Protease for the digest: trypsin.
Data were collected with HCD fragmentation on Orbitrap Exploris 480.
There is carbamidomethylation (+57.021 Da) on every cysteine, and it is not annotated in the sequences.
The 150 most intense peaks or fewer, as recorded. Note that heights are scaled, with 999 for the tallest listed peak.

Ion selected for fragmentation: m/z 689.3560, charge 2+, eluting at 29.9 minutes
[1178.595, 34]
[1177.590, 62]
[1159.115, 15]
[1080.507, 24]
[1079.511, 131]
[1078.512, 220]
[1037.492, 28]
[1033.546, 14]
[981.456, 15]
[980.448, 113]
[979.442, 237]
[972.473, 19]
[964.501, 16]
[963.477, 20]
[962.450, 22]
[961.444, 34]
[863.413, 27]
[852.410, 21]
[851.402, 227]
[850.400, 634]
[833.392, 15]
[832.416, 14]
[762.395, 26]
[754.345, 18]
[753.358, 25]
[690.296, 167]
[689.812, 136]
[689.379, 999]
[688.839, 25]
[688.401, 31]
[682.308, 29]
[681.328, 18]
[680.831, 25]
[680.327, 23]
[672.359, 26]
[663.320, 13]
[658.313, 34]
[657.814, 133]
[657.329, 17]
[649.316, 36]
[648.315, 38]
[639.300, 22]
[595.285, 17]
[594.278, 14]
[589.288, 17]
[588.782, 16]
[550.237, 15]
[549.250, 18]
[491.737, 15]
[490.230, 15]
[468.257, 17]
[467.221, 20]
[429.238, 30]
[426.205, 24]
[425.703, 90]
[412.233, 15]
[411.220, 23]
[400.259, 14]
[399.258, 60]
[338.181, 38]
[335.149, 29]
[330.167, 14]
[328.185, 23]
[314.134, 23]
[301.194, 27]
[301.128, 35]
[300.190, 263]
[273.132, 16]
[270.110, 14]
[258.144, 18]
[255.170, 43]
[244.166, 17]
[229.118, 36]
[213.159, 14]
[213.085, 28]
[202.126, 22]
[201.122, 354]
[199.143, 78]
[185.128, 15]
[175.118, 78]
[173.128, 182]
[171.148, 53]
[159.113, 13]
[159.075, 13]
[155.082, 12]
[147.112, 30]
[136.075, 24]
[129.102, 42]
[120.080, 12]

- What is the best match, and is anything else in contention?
  SLVVEPASQEYR (99%)

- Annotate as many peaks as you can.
  136.075 imm(Y), 159.075 internal AS, 171.148 internal VV-CO, 173.128 a2, 175.118 y1, 199.143 internal VV, 201.122 b2, 202.126 b2 M+1, 213.159 internal LV, 229.118 internal VE, 300.190 b3, 301.194 b3 M+1, 328.185 internal VVE, 338.181 y2, 399.258 b4, 400.259 b4 M+1, 425.703 y7++, 426.205 y7++ M+1, 467.221 y3, 490.230 y8++, 589.288 y10++, 595.285 y4, 680.831 precursor-NH3++, 681.328 precursor-NH3++ M+1, 682.308 y5, 753.358 y6, 850.400 y7, 851.402 y7 M+1, 852.410 y7 M+2, 961.444 y8-H2O, 962.450 y8-H2O M+1, 979.442 y8, 980.448 y8 M+1, 981.456 y8 M+2, 1078.512 y9, 1079.511 y9 M+1, 1080.507 y9 M+2, 1177.590 y10, 1178.595 y10 M+1

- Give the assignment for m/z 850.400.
  Assignment for m/z 850.400: y7, i.e. the last 7 residues (PASQEYR), charge 1+.

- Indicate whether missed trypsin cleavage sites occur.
  Missed sites: 0.

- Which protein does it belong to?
  CCDC93 N-terminal domain-containing protein (C16A11.2, H2KYD0), residues 457 to 468.